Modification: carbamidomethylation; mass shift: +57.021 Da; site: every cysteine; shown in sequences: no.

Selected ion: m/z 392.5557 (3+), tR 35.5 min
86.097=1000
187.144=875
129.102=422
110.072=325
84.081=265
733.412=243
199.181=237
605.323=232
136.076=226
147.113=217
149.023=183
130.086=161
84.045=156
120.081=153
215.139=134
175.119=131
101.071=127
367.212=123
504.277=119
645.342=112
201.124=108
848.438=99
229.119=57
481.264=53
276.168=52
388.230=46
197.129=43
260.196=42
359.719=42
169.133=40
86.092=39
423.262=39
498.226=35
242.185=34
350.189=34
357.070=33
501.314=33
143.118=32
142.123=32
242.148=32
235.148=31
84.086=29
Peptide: TLLDTEDKLK (prob. 99%)
Chemical formula: C51H90N12O19
Calculated monoisotopic mass: 1174.6445 Da
Explained intensity: 63%
Measured neutral mass: 1174.645 Da
Order taken from the database: T1-L2, T5-K8
Peak identities:
y1 147.113
y2 260.196
y6 733.412
y6²⁺ 367.212
y7 848.438
y8²⁺ 481.264
b2 215.139
y1-H2O 129.102
y1-NH3 130.086
y2-H2O 242.185
b2-H2O 197.129
a2 187.144
int LD-CO 201.124
int LD 229.119
imm. E-H2O 84.045
imm. K-NH3 84.081
imm. L/I 86.097

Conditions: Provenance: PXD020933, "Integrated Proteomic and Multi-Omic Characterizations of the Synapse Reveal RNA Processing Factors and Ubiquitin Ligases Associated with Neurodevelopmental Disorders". The study covers Homo sapiens and Mus musculus. Sample details: material: fetal cortex; time: third trimester; extract: postsynaptic density fraction. Digestion enzyme: trypsin. MS2 spectra: HCD, acquired on Q Exactive.